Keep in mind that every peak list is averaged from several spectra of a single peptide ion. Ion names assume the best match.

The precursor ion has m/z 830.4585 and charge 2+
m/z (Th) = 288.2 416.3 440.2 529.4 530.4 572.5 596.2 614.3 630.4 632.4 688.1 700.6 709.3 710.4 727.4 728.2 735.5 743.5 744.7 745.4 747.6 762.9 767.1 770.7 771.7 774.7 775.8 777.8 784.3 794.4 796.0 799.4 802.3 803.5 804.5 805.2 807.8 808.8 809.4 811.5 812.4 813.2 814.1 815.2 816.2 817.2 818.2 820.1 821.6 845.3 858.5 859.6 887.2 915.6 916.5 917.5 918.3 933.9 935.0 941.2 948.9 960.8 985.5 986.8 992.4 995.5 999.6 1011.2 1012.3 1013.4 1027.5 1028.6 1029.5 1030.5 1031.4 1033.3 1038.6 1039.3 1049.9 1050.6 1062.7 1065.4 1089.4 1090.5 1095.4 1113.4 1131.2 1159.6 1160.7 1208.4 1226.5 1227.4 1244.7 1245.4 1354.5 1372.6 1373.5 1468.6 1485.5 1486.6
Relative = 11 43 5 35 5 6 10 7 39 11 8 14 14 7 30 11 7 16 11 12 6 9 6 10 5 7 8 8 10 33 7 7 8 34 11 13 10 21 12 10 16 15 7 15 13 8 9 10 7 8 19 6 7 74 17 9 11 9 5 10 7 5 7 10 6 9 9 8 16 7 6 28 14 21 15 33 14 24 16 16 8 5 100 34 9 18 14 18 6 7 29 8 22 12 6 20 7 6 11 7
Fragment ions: 288.2 -> y2+ | 416.3 -> y3+ | 529.4 -> y4+ | 530.4 -> y4+ 13C | 614.3 -> b6-H2O+ | 630.4 -> y5+ | 632.4 -> b6+ | 688.1 -> y12++ | 727.4 -> b7-H2O+ | 743.5 -> y6+ | 745.4 -> b7+ | 802.3 -> b8+ | 821.6 -> precursor-H2O++ | 858.5 -> y7+ | 859.6 -> y7+ 13C | 915.6 -> y8+ | 916.5 -> y8+ 13C | 1028.6 -> y9+ | 1029.5 -> y9+ 13C | 1030.5 -> b10+ | 1031.4 -> b10+ 13C | 1159.6 -> y10+ | 1160.7 -> y10+ 13C | 1244.7 -> b12+ | 1372.6 -> b13+ | 1373.5 -> b13+ 13C
Putative IDs:
#1 ATLSQMLGDLTLQLR [0.99]
Elemental formula: C71H126N20O23S
Theoretical neutral mass: 1658.9025 Da
Bond coverage: 10 of 14

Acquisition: The specimen is from Rattus norvegicus. Fragmentation method: CID. MS2 resolution: low (0.5 m/z tolerance).